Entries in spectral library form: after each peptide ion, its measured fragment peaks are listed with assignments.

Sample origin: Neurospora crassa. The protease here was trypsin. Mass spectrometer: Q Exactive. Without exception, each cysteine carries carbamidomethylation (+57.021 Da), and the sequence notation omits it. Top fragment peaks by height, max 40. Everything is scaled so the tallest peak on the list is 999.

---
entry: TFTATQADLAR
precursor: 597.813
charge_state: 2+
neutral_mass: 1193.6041
peakList:
  - [101.072, 127, "imm(Q)"]
  - [110.072, 101]
  - [120.081, 817, "imm(F)"]
  - [129.103, 377]
  - [130.087, 91]
  - [131.082, 122]
  - [136.076, 64]
  - [145.098, 116, "int(TA-CO)"]
  - [147.113, 144]
  - [157.097, 88]
  - [158.094, 71, "y1-NH3"]
  - [159.077, 95]
  - [173.093, 89, "int(TA)"]
  - [175.119, 206, "y1"]
  - [176.108, 81]
  - [185.093, 93]
  - [186.124, 71]
  - [191.118, 158]
  - [200.139, 94]
  - [212.103, 67]
  - [221.129, 999, "a2"]
  - [233.165, 302]
  - [246.181, 109]
  - [249.124, 288, "b2"]
  - [261.160, 187]
  - [299.136, 88]
  - [332.162, 123, "b3-H2O"]
  - [359.241, 288, "y3"]
  - [474.269, 80, "y4"]
  - [545.307, 229, "y5"]
  - [673.361, 176, "y6"]
  - [706.378, 67]
  - [748.383, 72]
  - [774.412, 311, "y7"]
  - [807.423, 73]
  - [835.420, 161]
  - [845.448, 312, "y8"]
  - [877.460, 108]
  - [934.489, 110]
  - [946.498, 448, "y9"]
Confidence in the match: probable, 90%